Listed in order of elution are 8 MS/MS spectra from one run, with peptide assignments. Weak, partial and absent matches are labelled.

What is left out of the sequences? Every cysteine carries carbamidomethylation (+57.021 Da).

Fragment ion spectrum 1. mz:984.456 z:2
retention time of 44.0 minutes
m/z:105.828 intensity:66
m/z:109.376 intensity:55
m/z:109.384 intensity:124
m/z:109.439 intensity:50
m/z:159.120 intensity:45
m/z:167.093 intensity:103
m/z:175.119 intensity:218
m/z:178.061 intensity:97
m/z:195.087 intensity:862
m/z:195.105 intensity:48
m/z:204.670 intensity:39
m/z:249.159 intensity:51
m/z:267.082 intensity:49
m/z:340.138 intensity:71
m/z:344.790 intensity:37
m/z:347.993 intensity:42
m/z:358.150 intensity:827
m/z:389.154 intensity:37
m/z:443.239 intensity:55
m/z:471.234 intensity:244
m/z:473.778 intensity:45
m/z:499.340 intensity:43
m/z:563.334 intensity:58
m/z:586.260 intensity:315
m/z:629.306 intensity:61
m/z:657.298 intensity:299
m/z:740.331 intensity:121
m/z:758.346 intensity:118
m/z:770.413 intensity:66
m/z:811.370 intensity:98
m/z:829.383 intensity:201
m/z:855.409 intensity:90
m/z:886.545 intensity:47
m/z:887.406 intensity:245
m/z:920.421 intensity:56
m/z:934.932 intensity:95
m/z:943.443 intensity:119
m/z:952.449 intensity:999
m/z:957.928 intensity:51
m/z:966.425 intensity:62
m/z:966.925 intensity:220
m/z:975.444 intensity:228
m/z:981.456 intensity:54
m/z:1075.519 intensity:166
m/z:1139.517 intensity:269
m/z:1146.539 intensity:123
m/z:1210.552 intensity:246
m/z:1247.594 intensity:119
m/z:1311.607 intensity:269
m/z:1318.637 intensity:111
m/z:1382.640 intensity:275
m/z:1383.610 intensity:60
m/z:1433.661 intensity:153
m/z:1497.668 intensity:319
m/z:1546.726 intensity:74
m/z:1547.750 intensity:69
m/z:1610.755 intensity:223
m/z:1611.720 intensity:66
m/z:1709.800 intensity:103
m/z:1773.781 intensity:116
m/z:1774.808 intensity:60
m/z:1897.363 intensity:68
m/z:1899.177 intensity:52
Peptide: GHYLN[+0.9840]ATAGTCEEM[+15.9949]LKR, probability 0.99
Peak assignments: a2+ (167.093), y1+ (175.119), b2+ (195.087), b3-H2O+ (340.138), b3+ (358.150), a4+ (443.239), b4+ (471.234), y4+ (563.334), b5+ (586.260), a6+ (629.306), b6+ (657.298), b7-H2O+ (740.331), b7+ (758.346), b8-H2O+ (811.370), b8+ (829.383), y15-CH4SO++ (855.409), y15++ (887.406), p-CH4SO++ (952.449), p-H2O++ (975.444), y7+ (981.456), y9-CH4SO+ (1075.519), y9+ (1139.517), y10+ (1210.552), y11+ (1311.607), y12-CH4SO+ (1318.637), y12+ (1382.640), y13-CH4SO+ (1433.661), y13+ (1497.668), y14+ (1610.755)

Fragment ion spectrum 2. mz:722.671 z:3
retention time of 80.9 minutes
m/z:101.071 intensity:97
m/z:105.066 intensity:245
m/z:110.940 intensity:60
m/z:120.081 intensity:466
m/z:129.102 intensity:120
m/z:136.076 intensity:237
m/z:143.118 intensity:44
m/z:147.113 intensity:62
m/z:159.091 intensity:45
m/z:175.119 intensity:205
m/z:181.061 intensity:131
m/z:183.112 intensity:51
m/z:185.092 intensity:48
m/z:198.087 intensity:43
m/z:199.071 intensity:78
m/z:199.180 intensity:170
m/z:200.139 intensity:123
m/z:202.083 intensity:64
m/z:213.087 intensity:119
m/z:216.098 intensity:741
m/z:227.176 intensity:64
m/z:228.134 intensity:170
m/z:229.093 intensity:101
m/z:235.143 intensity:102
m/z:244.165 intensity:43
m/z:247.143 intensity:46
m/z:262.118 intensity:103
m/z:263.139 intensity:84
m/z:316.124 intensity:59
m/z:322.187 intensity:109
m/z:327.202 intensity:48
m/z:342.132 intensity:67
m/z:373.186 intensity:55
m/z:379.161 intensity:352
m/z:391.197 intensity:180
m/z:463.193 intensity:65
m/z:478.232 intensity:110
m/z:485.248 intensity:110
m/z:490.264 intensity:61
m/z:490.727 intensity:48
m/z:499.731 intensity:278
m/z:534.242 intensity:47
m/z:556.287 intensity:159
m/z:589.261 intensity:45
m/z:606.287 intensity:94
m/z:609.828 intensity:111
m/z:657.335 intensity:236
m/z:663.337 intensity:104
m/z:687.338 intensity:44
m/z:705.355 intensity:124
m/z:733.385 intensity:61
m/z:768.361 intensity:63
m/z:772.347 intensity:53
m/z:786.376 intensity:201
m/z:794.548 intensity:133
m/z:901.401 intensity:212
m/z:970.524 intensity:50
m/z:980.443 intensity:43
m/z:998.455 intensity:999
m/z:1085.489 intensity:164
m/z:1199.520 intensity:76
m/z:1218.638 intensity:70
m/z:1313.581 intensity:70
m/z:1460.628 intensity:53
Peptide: SQYVQVFNNSPDETAYFR as its M+1 isotope, probability 0.99
Peak assignments: immonium Q (101.071), immonium F (120.081), immonium Y (136.076), y1+ (175.119), internal-SP (185.092), b2-H2O+ (198.087), b2-NH3+ (199.071), internal-VQ-CO (200.139), internal-NS (202.083), internal-PD (213.087), b2+ (216.098), internal-VQ (228.134), internal-NN (229.093), internal-YV-CO (235.143), internal-VF (247.143), internal-FN (262.118), internal-YV (263.139), internal-NNS (316.124), y2+ (322.187), internal-VQV (327.202), internal-PDE (342.132), b3+ (379.161), internal-QYV (391.197), internal-FNNS (463.193), b4+ (478.232), y3+ (485.248), internal-YVQV (490.264), y8-H2O++ (490.727), y8++ (499.731), y9-H2O++ (534.242), y4+ (556.287), b5-NH3+ (589.261), b5+ (606.287), y5+ (657.335), b6+ (705.355), y6-H2O+ (768.361), y6+ (786.376), y7+ (901.401), y8-H2O+ (980.443), y8+ (998.455), y9+ (1085.489), y11+ (1313.581)

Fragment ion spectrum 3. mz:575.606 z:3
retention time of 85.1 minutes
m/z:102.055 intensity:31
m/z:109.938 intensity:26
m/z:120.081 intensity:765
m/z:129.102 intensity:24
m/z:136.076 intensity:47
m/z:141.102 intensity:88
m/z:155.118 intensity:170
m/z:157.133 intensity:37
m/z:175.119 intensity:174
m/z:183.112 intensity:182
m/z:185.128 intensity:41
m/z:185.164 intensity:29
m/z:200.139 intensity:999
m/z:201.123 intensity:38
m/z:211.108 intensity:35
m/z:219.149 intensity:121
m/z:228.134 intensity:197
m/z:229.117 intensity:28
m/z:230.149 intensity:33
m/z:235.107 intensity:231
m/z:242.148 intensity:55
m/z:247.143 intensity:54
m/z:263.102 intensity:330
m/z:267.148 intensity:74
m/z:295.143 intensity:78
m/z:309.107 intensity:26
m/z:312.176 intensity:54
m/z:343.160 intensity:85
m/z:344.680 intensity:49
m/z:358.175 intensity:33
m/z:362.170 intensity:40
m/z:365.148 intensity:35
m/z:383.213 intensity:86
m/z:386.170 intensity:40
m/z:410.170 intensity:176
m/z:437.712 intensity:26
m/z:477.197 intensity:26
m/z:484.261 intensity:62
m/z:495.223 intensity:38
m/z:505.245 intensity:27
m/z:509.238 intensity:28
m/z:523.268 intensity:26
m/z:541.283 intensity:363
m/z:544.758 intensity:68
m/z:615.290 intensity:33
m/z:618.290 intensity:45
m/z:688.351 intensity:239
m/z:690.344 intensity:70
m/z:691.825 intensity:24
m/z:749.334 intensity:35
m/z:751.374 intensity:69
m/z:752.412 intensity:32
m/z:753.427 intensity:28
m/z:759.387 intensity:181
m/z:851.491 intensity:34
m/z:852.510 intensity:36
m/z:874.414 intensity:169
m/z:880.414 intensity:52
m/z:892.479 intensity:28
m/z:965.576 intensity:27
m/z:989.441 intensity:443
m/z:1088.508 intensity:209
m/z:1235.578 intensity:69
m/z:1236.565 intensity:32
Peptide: NIDFFVN[+0.9840]DAFGTAHR, probability 0.99
Peak assignments: immonium F (120.081), y1+ (175.119), a2+ (200.139), internal-ID-CO (201.123), b2-NH3+ (211.108), internal-FV-CO (219.149), b2+ (228.134), internal-ID (229.117), internal-DF-CO (235.107), internal-FV (247.143), internal-DF (263.102), internal-FF-CO (267.148), internal-FF (295.143), y2+ (312.176), b3+ (343.160), y6++ (344.680), internal-FVN[+0.9840] (362.170), y3+ (383.213), internal-DFF (410.170), y8++ (437.712), internal-FVN[+0.9840]D (477.197), y4+ (484.261), y9++ (495.223), internal-DFFV (509.238), y5-H2O+ (523.268), y5+ (541.283), y10++ (544.758), y11++ (618.290), y6+ (688.351), y12++ (691.825), y13++ (749.334), y7+ (759.387), y8+ (874.414), y9+ (989.441), y10+ (1088.508), y11+ (1235.578)

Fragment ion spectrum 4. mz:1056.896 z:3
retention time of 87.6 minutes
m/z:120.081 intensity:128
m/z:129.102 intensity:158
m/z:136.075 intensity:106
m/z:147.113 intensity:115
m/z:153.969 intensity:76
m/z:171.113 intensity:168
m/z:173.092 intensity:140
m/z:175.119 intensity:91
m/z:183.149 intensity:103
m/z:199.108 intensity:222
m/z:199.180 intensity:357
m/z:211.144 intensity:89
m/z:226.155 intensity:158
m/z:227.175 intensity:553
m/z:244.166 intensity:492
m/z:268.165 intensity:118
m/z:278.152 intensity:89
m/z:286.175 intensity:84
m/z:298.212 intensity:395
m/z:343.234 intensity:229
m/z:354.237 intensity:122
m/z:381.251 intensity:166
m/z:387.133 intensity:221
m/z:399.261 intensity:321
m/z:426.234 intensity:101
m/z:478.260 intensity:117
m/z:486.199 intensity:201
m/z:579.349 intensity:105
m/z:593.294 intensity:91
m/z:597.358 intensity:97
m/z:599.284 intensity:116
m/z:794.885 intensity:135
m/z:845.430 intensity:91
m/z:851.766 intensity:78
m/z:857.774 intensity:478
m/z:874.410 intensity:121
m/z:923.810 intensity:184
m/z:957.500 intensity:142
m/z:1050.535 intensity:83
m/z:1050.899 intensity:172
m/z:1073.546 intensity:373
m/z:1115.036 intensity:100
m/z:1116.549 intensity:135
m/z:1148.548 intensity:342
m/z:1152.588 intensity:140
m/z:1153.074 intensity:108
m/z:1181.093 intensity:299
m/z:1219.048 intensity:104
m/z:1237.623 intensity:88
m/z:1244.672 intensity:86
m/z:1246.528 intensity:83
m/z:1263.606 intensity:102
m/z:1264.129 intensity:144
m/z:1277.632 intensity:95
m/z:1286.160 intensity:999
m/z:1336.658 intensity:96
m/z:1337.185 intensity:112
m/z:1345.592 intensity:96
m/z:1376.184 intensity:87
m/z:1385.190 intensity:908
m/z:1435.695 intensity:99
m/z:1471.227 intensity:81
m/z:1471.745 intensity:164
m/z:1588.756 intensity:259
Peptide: LLATPTPLGGTPLYAIPEEDRTQQFDVPK as its M+1 isotope, probability 0.90
Peak assignments: immonium F (120.081), y1-H2O+ (129.102), immonium Y (136.075), y1+ (147.113), internal-LG (171.113), internal-AT (173.092), internal-PL-CO (183.149), internal-TP (199.108), a2+ (199.180), internal-PL (211.144), y2-H2O+ (226.155), b2+ (227.175), y2+ (244.166), internal-PLG (268.165), internal-LAT (286.175), b3+ (298.212), y3+ (343.234), b4-H2O+ (381.251), b4+ (399.261), internal-PLGGT (426.234), b6-H2O+ (579.349), b6+ (597.358), y13++ (794.885), p-NH3+++ (1050.899), y18++ (1073.546), y20++ (1152.588), y21++ (1181.093), y22++ (1237.623), y23-NH3++ (1277.632), y23++ (1286.160), y25-H2O++ (1376.184), y25++ (1385.190), y27++ (1471.227), y13+ (1588.756)

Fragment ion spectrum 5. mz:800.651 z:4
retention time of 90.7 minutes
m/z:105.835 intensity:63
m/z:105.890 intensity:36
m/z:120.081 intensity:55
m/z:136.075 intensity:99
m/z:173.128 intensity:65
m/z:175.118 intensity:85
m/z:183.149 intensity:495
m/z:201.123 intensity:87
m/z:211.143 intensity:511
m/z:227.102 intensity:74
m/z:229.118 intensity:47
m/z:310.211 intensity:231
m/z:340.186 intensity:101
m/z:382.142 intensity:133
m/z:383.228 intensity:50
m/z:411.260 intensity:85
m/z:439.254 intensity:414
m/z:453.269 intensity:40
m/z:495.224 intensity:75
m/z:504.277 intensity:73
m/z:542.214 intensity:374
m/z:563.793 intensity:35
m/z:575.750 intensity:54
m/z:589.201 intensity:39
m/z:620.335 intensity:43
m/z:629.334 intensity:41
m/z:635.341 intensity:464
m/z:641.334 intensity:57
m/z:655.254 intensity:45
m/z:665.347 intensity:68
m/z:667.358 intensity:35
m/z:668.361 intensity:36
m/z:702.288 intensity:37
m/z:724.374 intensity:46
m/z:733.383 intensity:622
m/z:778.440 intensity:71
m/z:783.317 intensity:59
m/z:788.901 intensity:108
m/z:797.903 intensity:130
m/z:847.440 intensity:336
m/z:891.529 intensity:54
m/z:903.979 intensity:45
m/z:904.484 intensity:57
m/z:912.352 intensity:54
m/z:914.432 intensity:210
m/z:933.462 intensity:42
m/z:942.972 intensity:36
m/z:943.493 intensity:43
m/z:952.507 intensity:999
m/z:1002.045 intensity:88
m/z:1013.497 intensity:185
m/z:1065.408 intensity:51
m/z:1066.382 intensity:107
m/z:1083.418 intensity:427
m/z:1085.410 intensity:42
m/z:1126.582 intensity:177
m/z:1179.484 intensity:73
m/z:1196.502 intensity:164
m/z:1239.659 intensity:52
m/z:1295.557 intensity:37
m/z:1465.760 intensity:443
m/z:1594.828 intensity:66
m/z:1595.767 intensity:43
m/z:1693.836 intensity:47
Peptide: YAM[+15.9949]ICQENGLVPIVEPEILVDGTHSIER as its M+1 isotope, probability 0.99
Peak assignments: immonium Y (136.075), internal-SI-CO (173.128), y1+ (175.118), internal-PI-CO (183.149), internal-SI (201.123), internal-PI (211.143), internal-EP (227.102), internal-VE (229.118), internal-LVP (310.211), internal-PEI (340.186), b3+ (382.142), internal-PIVE (439.254), internal-PEIL (453.269), b4+ (495.224), y4+ (504.277), y10++ (563.793), y11++ (620.335), y17+++ (635.341), y5+ (641.334), b5+ (655.254), internal-PIVEPE (665.347), y18+++ (668.361), y6-H2O+ (724.374), y13++ (733.383), b6+ (783.317), y14-H2O++ (788.901), y14++ (797.903), y15++ (847.440), y16++ (903.979), y16++ iso1 (904.484), b7+ (912.352), y8+ (914.432), y17-H2O++ (943.493), y17++ (952.507), y18++ (1002.045), y9+ (1013.497), b9-H2O+ (1065.408), b9-NH3+ (1066.382), b9+ (1083.418), y10+ (1126.582), b10-NH3+ (1179.484), b10+ (1196.502), y11+ (1239.659), y13+ (1465.760)

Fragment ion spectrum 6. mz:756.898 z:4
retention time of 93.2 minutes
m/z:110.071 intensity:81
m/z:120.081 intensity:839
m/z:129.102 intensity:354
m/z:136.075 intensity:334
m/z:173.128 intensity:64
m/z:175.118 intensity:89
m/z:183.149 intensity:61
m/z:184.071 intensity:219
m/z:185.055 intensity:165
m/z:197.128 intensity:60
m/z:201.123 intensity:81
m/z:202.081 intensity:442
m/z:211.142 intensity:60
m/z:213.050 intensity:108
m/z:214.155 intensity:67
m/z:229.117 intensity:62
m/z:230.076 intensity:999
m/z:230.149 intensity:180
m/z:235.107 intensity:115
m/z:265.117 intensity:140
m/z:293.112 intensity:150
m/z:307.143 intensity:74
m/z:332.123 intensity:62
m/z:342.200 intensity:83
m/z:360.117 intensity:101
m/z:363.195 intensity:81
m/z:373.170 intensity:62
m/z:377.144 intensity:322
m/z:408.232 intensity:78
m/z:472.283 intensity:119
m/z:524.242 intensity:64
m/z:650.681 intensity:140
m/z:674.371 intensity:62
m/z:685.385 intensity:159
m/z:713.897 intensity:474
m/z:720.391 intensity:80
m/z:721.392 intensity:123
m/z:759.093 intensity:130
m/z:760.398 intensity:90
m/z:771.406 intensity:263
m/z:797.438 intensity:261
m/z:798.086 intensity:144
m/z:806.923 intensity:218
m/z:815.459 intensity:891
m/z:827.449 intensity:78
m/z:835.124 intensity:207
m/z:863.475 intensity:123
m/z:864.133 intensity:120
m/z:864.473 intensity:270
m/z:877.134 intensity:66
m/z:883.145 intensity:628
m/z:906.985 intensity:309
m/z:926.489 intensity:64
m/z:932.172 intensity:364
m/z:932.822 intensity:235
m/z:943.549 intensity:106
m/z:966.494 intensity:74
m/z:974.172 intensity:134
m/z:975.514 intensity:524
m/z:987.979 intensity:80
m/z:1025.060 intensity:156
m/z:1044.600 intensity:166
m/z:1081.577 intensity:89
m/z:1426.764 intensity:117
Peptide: NDFGSIDILVHSLAN[+0.9840]GPEVTKPLLETSR as its M+1 isotope, probability 0.90
Peak assignments: immonium H (110.071), immonium F (120.081), internal-SI-CO (173.128), y1+ (175.118), internal-PL-CO (183.149), internal-SI (201.123), a2+ (202.081), internal-PL (211.142), b2-NH3+ (213.050), internal-ID (229.117), b2+ (230.076), internal-TK (230.149), internal-IDI (342.200), b3-NH3+ (360.117), y3+ (363.195), internal-GSID (373.170), b3+ (377.144), y7++ (408.232), y8++ (472.283), y18+++ (650.681), y12++ (685.385), y13++ (713.897), y20+++ (721.392), y21+++ (759.093), y14++ (771.406), y22+++ (797.438), y15++ (806.923), y7+ (815.459), y23+++ (835.124), y16++ (863.475), y24+++ (864.133), y24+++ iso1 (864.473), y25+++ (883.145), y17++ (906.985), y26+++ (932.172), y8+ (943.549), y18-H2O++ (966.494), y18++ (975.514), y19++ (1025.060), y9+ (1044.600), y20++ (1081.577), y13+ (1426.764)

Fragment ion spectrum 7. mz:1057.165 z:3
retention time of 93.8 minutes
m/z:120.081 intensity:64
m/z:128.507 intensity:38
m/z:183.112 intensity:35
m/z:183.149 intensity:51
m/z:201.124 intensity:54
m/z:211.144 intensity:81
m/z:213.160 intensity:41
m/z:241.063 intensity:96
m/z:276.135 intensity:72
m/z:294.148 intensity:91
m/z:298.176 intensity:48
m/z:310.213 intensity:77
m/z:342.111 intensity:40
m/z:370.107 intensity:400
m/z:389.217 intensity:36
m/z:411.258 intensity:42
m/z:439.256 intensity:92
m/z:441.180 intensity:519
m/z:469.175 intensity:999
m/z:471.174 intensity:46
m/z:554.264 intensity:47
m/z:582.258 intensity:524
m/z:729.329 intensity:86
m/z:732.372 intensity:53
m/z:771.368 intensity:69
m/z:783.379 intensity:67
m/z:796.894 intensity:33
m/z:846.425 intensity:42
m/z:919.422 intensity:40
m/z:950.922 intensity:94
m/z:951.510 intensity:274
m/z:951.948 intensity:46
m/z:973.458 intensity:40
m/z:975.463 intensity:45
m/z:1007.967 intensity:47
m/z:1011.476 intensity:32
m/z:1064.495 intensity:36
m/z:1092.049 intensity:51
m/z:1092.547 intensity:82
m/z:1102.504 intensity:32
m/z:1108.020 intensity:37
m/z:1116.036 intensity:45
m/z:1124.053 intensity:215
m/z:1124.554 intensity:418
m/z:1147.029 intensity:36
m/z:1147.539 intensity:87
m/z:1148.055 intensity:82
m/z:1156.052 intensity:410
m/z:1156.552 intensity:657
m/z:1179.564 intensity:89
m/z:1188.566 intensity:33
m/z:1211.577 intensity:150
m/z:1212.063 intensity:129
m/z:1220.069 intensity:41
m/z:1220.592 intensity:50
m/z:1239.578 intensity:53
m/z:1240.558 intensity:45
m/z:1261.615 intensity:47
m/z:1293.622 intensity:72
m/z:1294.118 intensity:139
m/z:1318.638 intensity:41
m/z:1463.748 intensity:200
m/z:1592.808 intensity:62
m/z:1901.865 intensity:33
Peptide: CPEVLFQPSLIGMEASGIHETTYNSIM[+15.9949]K as its M+1 isotope, probability 0.60; else CPEVLFQ[+0.9840]PSLIGMEASGIHETTYNSIM[+15.9949]K, probability 0.20
The 1 Da shift has two readings: isotope or deamidation.
Peak assignments for the first candidate: immonium F (120.081), y2-H2O+ (276.135), y2+ (294.148), y6+ (771.368), y8+ (973.458), y9+ (1102.504), y21++ (1148.055), y22++ (1212.063), y10+ (1239.578)

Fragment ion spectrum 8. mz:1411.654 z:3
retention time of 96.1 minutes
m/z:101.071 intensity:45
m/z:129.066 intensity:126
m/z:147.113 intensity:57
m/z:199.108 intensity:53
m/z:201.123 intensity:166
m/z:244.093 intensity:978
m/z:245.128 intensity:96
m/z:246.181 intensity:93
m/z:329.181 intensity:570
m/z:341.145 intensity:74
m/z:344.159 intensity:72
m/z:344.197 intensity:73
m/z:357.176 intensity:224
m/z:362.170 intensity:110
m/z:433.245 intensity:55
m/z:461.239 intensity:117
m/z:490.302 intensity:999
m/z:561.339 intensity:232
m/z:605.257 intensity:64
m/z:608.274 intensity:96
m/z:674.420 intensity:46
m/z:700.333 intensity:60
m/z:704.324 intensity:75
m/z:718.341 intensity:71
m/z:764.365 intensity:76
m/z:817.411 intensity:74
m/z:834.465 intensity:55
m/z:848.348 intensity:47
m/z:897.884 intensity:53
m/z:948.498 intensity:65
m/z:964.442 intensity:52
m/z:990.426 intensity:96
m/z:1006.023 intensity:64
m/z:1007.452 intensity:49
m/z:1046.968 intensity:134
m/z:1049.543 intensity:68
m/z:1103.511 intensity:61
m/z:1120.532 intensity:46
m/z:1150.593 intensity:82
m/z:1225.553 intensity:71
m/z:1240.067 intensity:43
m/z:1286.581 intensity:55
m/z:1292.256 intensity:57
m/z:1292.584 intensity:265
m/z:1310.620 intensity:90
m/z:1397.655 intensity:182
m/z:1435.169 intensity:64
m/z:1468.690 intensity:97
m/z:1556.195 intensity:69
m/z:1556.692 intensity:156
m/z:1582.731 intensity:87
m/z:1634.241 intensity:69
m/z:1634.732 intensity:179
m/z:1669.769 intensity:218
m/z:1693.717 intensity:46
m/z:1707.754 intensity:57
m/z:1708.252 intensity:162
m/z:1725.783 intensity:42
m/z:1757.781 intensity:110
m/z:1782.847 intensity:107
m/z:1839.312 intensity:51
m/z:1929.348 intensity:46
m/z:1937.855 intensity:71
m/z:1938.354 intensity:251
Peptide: GADIPTYVM[+15.9949]GVNEGDYSHEVAN[+0.9840]IISNASCTTNCLAPFVK as its M+1 isotope, probability 0.75; else GADIPTYVM[+15.9949]GVN[+0.9840]EGDYSHEVANIISNASCTTNCLAPFVK as its M+1 isotope, probability 0.15
Peak assignments for the first candidate: a2+ (101.071), b2+ (129.066), y1+ (147.113), internal-PT (199.108), internal-IS (201.123), b3+ (244.093), internal-PF (245.128), y2+ (246.181), a4+ (329.181), internal-PTY-H2O (344.159), internal-PFV (344.197), b4+ (357.176), internal-PTY (362.170), internal-PTYV (461.239), y4+ (490.302), y5+ (561.339), internal-PTYVM[+15.9949] (608.274), y6+ (674.420), b7-H2O+ (700.333), b7+ (718.341), b8+ (817.411), y8+ (948.498), b9+ (964.442), y9+ (1049.543), b11+ (1120.532), y10+ (1150.593), b23++ (1225.553), y11+ (1310.620), y12+ (1397.655), y26++ (1435.169), y13+ (1468.690), y28++ (1556.692), y14+ (1582.731), y30++ (1634.732), y15+ (1669.769), y31++ (1708.252), y32++ (1757.781), y16+ (1782.847), y33++ (1839.312)

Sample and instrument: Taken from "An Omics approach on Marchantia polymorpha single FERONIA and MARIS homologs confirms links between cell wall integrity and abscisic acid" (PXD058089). The sample was prepared from Marchantia polymorpha. Sample details: run type: fraction series; material: thallus with rhizoids; pooled conditions: Tak-1, Tak-2, Mpfer-1, Mpmri-1; extract: strong cation exchange fractionation; fraction: SCX fraction 8. Peptides were generated by digestion with trypsin. The mass spectrometer used was Q Exactive Plus, with HCD as the fragmentation method.